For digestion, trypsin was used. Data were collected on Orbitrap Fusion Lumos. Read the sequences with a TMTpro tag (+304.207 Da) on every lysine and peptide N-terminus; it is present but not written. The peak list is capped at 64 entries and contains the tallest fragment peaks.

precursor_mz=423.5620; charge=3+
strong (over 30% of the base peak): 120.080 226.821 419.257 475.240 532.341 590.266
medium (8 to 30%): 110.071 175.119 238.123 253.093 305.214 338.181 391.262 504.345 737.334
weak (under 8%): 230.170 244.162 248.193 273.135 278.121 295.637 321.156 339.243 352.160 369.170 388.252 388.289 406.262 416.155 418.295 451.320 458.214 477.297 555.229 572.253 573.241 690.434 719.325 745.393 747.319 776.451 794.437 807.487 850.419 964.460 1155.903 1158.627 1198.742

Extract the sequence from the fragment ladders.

Charge 3+ and m/z 423.5620 put the neutral mass of the precursor at 1267.664 Da.

y ions: C-terminus first, starting mass water plus a proton (19.018):
y1 175.119: +156.101 = R
y2 338.181: +163.062 = Y
y3 475.240: +137.059 = H
y4 590.266: +115.026 = D
y5 737.334: +147.068 = F
y6 850.419: +113.085 = L/I
From: last y ion; to: whole peptide (MH+); difference: 418.25 = N with the terminal +304.21

Here is the b series, read from the N-terminus and starting from a proton (1.007):
b1 419.257: +418.250 = N with the terminal +304.21
b2 532.341: +113.084 = L/I
b4 794.437: +262.096 = a gap that fits D + F, or M + M (order open)
MH+ - H2O - last b ion: 456.22 = an unassigned stretch

Sequence matched: NIFDHYR (theoretical mass 1267.663 Da). The masses do not tell L from I, so that choice is not read from the ladders.

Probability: 0.99
Annotation: 110.071 imm(H); 120.080 imm(F); 175.119 y1; 238.123 y3++; 253.093 DH internal; 295.637 y4++; 305.214 cleaved tag; 321.156 y2-NH3; 338.181 y2; 369.170 y5++; 391.262 a1; 416.155 DHY internal; 419.257 b1; 458.214 y3-NH3; 475.240 y3; 504.345 a2; 532.341 b2; 572.253 y4-H2O; 573.241 y4-NH3; 590.266 y4; 719.325 y5-H2O; 737.334 y5; 794.437 b4; 850.419 y6